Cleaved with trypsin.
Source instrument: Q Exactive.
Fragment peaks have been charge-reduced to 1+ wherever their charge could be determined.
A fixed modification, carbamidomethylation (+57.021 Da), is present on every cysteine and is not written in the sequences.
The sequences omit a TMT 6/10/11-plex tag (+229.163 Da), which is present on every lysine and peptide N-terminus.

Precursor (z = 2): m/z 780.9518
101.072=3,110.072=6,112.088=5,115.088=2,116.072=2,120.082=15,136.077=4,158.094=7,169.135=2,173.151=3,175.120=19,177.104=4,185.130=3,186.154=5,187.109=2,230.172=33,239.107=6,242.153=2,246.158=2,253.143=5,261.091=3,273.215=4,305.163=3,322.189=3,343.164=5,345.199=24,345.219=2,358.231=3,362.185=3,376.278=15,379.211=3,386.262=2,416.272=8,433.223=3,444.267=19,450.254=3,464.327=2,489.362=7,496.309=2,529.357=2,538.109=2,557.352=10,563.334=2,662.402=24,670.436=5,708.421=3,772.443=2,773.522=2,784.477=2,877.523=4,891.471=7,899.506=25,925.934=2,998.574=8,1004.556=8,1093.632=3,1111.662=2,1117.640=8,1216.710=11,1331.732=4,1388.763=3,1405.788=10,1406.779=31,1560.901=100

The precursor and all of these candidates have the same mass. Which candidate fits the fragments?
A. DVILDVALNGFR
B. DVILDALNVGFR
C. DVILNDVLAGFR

Selected: C, DVILNDVLAGFR.

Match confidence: confident
Marked peaks: y1 (175.120) | y2 (322.189) | y3 (379.211) | y5 (563.334) | y6 (662.402) | y8 (891.471) | y9 (1004.556) | y10 (1117.640) | y11 (1216.710) | b1 (345.199) | b2 (444.267) | b3 (557.352) | b4 (670.436) | b5 (784.477) | b6 (899.506) | b7 (998.574) | b8 (1111.662) | y1-NH3 (158.094) | y2-NH3 (305.163) | y3-NH3 (362.185) | y4-NH3 (433.223) | a2 (416.272) | a3 (529.357) | precursor-NH3(2+) (772.443) | precursor (1560.901) | internal LA (185.130) | internal LAG (242.153) | internal LND (343.164) | R-NH3 immonium (112.088) | F immonium (120.082) | tag ion (230.172)